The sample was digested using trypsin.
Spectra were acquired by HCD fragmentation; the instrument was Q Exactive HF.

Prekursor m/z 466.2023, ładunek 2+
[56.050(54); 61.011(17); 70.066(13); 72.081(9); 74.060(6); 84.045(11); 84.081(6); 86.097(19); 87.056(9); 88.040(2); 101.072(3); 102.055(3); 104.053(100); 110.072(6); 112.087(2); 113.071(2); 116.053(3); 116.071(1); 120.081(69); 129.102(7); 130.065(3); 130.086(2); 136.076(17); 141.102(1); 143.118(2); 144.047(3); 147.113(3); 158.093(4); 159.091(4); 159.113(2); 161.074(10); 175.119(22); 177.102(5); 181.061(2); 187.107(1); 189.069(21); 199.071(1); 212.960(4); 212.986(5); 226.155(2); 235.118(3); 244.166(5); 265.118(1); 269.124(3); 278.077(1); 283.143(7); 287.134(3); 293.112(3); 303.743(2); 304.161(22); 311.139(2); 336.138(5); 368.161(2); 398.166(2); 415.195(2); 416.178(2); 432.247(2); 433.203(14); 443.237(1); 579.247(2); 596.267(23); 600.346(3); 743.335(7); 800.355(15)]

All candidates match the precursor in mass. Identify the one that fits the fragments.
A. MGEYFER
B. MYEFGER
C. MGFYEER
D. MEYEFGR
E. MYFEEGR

Selected: C, MGFYEER. Series b and y, matched ions: 5 for A, 3 for B, 8 for C, 2 for D and 2 for E.

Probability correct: 99%
Fragment matches:
immonium E-H2O	84.045
immonium E	102.055
immonium M	104.053
immonium R-NH3	112.087
immonium F	120.081
immonium Y	136.076
y1-NH3	158.093
a2	161.074
y1	175.119
b2	189.069
int(YE-CO)	265.118
int(FY-CO)	283.143
y2-NH3	287.134
int(YE)	293.112
y2	304.161
int(FY)	311.139
b3	336.138
int(GFY)	368.161
y3-H2O	415.195
y3-NH3	416.178
y3	433.203
y4	596.267
y5	743.335
y6	800.355